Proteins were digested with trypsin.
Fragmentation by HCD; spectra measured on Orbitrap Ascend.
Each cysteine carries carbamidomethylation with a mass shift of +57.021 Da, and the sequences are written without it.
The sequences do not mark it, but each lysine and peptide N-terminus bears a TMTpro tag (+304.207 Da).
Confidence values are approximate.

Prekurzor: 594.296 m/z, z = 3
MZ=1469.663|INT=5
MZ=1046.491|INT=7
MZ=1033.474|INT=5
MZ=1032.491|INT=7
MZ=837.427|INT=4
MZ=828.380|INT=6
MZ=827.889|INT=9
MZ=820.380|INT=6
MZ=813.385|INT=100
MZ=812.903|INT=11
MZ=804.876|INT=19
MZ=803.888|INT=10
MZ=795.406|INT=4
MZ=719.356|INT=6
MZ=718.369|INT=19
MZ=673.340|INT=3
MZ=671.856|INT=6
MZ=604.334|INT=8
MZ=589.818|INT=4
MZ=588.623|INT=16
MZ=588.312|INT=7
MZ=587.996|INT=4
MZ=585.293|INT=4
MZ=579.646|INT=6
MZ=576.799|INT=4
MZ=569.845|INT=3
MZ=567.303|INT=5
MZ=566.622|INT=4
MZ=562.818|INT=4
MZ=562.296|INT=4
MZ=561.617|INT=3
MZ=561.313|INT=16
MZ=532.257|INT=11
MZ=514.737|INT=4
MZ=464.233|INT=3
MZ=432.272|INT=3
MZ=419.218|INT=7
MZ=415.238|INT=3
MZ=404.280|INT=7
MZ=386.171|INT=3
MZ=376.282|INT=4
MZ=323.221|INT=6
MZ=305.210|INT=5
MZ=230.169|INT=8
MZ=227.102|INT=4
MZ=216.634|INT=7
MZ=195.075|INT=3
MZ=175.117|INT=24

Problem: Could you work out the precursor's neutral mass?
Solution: 1779.866 Da. Working: subtract the proton mass 1.00728 from the m/z, then multiply by 3.

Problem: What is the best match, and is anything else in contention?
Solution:
1. GAGNNPEFEETRR - 0.99

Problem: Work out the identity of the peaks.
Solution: [(175.117, "y1"), (216.634, "y3++"), (305.210, "tag ion"), (415.238, "y3-NH3"), (419.218, "y6++"), (432.272, "y3"), (532.257, "y8++"), (561.313, "y4"), (588.623, "parent-NH3+++"), (604.334, "b4"), (673.340, "y5-NH3"), (718.369, "b5"), (803.888, "b12++"), (820.380, "y6-NH3"), (837.427, "y6"), (1046.491, "y8-NH3")]

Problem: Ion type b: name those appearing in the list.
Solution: b4, b5 and b12.

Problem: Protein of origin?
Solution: LIM domain-containing protein 1 (LIMD1, Q9UGP4, Homo sapiens), residues 34 to 46 (shared; other genes: 1).